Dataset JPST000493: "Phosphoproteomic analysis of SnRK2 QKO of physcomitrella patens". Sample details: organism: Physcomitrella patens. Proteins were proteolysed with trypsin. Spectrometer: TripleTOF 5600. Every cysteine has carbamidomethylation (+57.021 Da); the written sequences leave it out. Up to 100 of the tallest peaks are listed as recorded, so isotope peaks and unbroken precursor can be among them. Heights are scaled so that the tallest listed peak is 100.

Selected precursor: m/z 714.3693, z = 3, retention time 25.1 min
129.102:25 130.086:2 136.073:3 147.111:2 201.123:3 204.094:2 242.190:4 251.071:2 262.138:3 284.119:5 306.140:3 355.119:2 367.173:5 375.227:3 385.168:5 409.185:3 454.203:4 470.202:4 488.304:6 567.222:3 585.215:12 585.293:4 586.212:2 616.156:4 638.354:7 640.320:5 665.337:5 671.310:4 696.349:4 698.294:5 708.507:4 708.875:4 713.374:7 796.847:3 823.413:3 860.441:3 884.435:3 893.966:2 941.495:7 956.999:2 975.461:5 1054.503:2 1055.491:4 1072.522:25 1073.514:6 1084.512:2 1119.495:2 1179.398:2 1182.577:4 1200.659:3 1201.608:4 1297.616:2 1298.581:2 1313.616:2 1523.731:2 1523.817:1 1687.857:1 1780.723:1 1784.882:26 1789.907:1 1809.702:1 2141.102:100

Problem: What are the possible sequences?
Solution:
#1 DLKPGETSLKPDEQDLLDK: confident, 99%

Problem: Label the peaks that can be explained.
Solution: y1+ = 147.111, y2+ = 262.138, y3+ = 375.227, y4+ = 488.304, y7+ = 860.441, y8+ = 975.461, y9+ = 1072.522, y15+ = 1687.857, y16+ = 1784.882, y17++ = 956.999, b6+ = 640.320, b9+ = 941.495, y1-H2O+ = 129.102, y1-NH3+ = 130.086, y9-H2O+ = 1054.503, y9-NH3+ = 1055.491, y10-H2O+ = 1182.577, y16-NH3++ = 884.435, a2+ = 201.123, parent+ = 2141.102, int PDEQD = 585.215, int PDEQDL = 698.294, int PDEQD isotope = 586.212

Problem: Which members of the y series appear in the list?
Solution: y1, y2, y3, y4, y7, y8, y9, y15, y16 and y17.

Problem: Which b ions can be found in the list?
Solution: b6 and b9.

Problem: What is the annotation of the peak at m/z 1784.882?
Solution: The m/z 1784.882 peak is y16+, meaning the last 16 residues (PGETSLKPDEQDLLDK), charge 1+.